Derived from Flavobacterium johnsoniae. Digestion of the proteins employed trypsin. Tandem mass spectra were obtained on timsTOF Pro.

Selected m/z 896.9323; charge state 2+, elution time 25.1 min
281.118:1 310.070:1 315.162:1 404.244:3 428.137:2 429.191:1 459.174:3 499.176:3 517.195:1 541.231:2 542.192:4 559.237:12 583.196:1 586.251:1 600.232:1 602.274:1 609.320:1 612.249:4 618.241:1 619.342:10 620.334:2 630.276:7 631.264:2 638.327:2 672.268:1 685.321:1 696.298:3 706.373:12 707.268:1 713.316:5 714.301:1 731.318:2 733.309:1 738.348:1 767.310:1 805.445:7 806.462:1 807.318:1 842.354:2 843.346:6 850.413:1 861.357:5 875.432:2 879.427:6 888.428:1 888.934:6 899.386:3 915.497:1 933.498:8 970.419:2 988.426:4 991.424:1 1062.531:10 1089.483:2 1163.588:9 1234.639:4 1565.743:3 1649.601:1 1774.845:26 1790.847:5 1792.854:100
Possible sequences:
- LDDNTATEGAVSSQLSGK	90%
Chemical formula: C72H121N21O32
Calculated monoisotopic mass: 1791.8487 Da
Error: +0.8 ppm
Backbone bonds with an ion: 8 of 17
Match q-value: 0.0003
Source protein: Long-chain fatty acid transport protein (SAMN05444388_101530, A0A1M5GR50)
Residues: 128-145
Species: Flavobacterium johnsoniae
Order not fixed by the main ion series: L1-T5, G9-A10, S13-Q14, L15-K18
Marked peaks:
mz,ion
404.24,y4
619.34,y6
706.37,y7
805.45,y8
933.50,y10
1062.53,y11
1163.59,y12
1234.64,y13
559.24,b5
630.28,b6
731.32,b7
988.43,b10
915.50,y10-H2O
541.23,b5-H2O
713.32,b7-H2O
714.30,b7-NH3
842.35,b8-H2O
843.35,b8-NH3
899.39,b9-H2O
970.42,b10-H2O
602.27,a6
888.43,p-NH3++
1792.85,p